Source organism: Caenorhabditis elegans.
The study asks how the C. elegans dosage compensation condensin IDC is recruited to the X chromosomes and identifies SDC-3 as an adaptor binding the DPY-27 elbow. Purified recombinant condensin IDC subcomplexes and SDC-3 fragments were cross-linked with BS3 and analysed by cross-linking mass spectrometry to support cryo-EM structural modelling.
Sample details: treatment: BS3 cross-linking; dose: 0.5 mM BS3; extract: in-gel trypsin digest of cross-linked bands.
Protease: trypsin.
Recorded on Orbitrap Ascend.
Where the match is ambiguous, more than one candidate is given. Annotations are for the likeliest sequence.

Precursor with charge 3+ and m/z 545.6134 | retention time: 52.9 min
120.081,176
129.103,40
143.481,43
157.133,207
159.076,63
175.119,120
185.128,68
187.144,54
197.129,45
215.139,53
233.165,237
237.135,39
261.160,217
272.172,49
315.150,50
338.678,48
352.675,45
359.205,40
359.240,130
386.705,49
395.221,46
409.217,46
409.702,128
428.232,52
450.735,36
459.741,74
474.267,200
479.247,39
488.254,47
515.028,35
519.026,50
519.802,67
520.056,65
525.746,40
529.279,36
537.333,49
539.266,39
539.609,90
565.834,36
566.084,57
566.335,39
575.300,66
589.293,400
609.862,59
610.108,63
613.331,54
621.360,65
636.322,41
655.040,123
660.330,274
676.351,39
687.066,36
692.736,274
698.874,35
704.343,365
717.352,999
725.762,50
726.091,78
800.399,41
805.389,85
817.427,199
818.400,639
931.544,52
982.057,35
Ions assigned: y1 +R = 175.119 | y3 +AI = 359.240 | y4 +D = 474.267 | y5 +D = 589.293 | y6 +A = 660.330 | y7 +G = 717.352 | y8 +T = 818.400 | y8 2+ = 409.702 | b2 +(+26)-C(cam)K = 315.150 | b3 +L = 428.232 | b4 +F = 575.300 | b5 +E = 704.343 | b5 2+ = 352.675 | b6 +I = 817.427 | b6 2+ = 409.217 | b7 2+ +T = 459.741 | b8 2+ +G = 488.254 | b6-NH3 = 800.399 | b7-H2O 2+ = 450.735 | b8-H2O 2+ = 479.247 | a5 = 676.351 | p-H2O 3+ = 539.609 | int. AI-CO = 157.133 | int. TG = 159.076 | int. AI = 185.128 | int. IT-CO = 187.144 | int. IT-H2O = 197.129 | int. IT = 215.139 | int. LF-CO = 233.165 | int. LF = 261.160 | imm F = 120.081
Plausible peptides:
1. (+26)-C(cam)KLFEITGADDAIR	strong, 90%
Mods: an acetaldehyde adduct on the N-terminus and carbamidomethylation on C1
Calculated mass: 1633.8134 Da
Mass error: +3.0 ppm
Bonds covered: 11 of 13
Protein: Condensin complex subunit 1 (dpy-28, Q9U2M1)